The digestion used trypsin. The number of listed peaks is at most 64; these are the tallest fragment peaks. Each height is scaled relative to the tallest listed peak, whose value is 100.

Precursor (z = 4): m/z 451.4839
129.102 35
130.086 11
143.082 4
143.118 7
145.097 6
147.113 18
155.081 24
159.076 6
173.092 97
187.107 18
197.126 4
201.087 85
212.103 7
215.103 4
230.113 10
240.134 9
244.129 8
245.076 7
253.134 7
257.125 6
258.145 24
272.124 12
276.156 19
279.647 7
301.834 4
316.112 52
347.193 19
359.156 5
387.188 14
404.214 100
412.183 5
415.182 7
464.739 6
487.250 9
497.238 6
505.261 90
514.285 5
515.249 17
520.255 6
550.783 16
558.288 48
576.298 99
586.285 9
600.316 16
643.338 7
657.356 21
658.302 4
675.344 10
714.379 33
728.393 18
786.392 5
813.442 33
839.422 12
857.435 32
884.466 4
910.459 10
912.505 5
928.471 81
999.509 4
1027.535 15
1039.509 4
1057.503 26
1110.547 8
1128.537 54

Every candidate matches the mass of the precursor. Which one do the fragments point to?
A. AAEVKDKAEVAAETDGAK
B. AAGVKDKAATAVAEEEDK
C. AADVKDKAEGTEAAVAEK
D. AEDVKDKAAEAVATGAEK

Answer D: AEDVKDKAAEAVATGAEK.

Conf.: 0.99
Peak assignments: 129.102 y1-18, 130.086 y1-17, 143.082 internal-AA, 147.113 y1, 159.076 internal-TG, 173.092 a2, 187.107 internal-DV-28, 201.087 b2, 212.103 internal-ATG-18, 215.103 internal-DV, 230.113 internal-ATG, 244.129 y5-18^2+, 245.076 internal-ED, 253.134 y5^2+, 258.145 y2-18, 272.124 internal-AAE, 276.156 y2, 279.647 y6-18^2+, 316.112 b3, 347.193 y3, 359.156 internal-TGAE, 387.188 y4-17, 404.214 y4, 415.182 b4, 464.739 b9^2+, 487.250 y5-18, 505.261 y5, 520.255 b10-18^2+, 558.288 y6-18, 576.298 y6, 657.356 y7-18, 658.302 b6, 728.393 y8-18, 786.392 b7, 839.422 b8-18, 857.435 b8, 910.459 b9-18, 928.471 b9, 999.509 y11-18, 1039.509 b10-18, 1057.503 b10, 1110.547 b11-18